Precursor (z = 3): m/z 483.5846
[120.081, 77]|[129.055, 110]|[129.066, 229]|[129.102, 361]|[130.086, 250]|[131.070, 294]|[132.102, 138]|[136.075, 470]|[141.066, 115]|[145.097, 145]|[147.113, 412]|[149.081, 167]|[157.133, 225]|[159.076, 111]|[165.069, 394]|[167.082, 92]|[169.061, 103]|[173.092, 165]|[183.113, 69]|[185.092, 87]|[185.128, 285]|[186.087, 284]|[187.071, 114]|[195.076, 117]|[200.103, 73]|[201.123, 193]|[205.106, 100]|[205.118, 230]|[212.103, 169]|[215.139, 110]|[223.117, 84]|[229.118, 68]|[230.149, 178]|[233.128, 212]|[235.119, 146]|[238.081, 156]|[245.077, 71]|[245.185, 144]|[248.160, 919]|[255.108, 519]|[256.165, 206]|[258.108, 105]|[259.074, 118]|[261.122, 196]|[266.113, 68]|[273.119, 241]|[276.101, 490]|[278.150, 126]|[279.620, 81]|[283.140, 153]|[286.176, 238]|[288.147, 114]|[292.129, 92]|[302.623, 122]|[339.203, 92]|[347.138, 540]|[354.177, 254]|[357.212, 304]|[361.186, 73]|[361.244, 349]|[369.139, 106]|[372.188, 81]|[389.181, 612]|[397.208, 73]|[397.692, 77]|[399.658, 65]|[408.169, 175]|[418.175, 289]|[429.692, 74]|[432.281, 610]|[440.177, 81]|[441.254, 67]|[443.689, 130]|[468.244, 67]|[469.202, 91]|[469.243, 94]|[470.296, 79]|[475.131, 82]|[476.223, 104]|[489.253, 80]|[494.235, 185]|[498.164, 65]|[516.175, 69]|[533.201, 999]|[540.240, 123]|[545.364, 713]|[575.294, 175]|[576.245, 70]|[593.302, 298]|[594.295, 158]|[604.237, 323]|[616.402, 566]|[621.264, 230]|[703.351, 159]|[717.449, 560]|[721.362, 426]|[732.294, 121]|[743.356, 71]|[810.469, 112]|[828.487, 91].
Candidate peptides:
#1 M(+15.99)QAADAQTALAITK: very strong
Modifications: oxidation on M1
Theoretical neutral mass: 1447.7341 Da
Intensity explained: 47%
Cleavages seen: 12 of 13
Species: Marchantia polymorpha
Observed mass: 1447.732 Da
Peak identities: 533.201 (b5); 248.160 (y2); 545.364 (y5); 432.281 (y4); 616.402 (y6); 717.449 (y7); 347.138 (b3); 276.101 (b2); 147.113 (y1); 129.102 (y1-H2O); 361.244 (y3); 604.237 (b6); 357.212 (internal-TALA); 418.175 (b4); 354.177 (b4-CH4SO); 130.086 (y1-NH3); 286.176 (internal-TAL); 256.165 (internal-ALA); 230.149 (y2-H2O); 212.103 (b2-CH4SO); 283.140 (b3-CH4SO); 540.240 (b6-CH4SO); 732.294 (b7); 259.074 (b2-NH3); 258.108 (internal-AAD); 828.487 (y8-NH3); 469.202 (b5-CH4SO); 372.188 (internal-AQTA); 576.245 (a6); 516.175 (b5-NH3)

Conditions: In terms of species, the sample is from Marchantia polymorpha. Proteolysis was carried out with trypsin. The fragmentation method was HCD, and the measurements were made on Orbitrap Exploris 480.